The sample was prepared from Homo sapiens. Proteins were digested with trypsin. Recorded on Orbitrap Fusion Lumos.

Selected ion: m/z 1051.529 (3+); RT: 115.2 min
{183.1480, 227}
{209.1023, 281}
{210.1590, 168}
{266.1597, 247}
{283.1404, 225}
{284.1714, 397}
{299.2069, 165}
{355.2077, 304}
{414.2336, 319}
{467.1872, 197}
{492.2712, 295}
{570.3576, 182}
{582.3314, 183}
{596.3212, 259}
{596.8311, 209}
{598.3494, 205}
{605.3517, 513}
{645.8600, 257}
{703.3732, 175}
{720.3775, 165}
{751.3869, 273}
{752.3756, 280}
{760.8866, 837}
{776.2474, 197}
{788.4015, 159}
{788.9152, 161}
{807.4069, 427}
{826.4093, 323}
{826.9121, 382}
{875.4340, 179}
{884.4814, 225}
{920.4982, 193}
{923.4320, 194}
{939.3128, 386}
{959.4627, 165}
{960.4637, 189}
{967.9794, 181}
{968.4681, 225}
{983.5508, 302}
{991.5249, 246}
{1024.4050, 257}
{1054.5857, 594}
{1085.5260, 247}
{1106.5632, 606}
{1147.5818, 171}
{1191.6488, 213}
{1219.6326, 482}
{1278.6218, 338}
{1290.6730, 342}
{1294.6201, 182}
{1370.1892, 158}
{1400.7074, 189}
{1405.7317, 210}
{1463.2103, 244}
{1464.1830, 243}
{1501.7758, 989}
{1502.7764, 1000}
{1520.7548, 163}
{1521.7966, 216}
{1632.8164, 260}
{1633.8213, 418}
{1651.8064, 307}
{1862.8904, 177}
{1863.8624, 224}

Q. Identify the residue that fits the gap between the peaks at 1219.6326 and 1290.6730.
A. Taking the difference yields 71.0404, in agreement with alanine (A), residue mass 71.0371.

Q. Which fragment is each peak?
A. 284.1714 = y2 | 355.2077 = y3 | 492.2712 = y4 | 605.3517 = y5 | 720.3775 = y6 | 807.4069 = y7 | 920.4982 = y8 | 991.5249 = y9 | 1106.5632 = y10 | 1219.6326 = y11 | 1290.6730 = y12 | 1501.7758 = y14 | 751.3869 = y14(2+) | 1632.8164 = y15 | 1085.5260 = y20(2+) | 1370.1892 = y26(2+) | 1463.2103 = y28(2+) | 299.2069 = b3 | 414.2336 = b4 | 598.3494 = b6 | 884.4814 = b9 | 983.5508 = b10 | 1054.5857 = b11 | 1191.6488 = b12 | 596.3212 = b12(2+) | 645.8600 = b13(2+) | 1405.7317 = b14 | 703.3732 = b14(2+) | 1520.7548 = b15 | 760.8866 = b15(2+) | 1651.8064 = b16 | 826.4093 = b16(2+) | 1862.8904 = b18 | 266.1597 = y2-H2O | 210.1590 = b2-H2O | 1502.7764 = b15-H2O | 752.3756 = b15-NH3(2+) | 1633.8213 = b16-H2O | 923.4320 = b18-NH3(2+) | 570.3576 = a6 | 209.1023 = AH internal | 283.1404 = PNA internal | 467.1872 = HVDD internal | 826.9121 = b16(2+) iso1

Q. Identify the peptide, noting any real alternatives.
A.
1. KVADALTNAVAHVDDMPNALS(fo)ALSDLHAHK	90%